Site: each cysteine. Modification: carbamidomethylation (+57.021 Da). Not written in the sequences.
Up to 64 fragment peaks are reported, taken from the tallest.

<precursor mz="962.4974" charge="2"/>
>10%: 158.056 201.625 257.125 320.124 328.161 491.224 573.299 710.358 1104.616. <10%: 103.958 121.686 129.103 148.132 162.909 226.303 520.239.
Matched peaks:
129.103  y1-H2O
158.056  b1
257.125  b2
328.161  b3
491.224  b4
573.299  y6
710.358  y7
1104.616  y11
Best candidate: (+43.01)-NVAYDTLPVVVHGNGPTK
Confidence: 0.40
Could also be: another sequence or form (prob. 0.60)

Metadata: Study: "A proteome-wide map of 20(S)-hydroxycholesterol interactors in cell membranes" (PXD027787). The sample under study is from Mus musculus. Digestion enzyme: trypsin. The spectra were recorded with HCD fragmentation.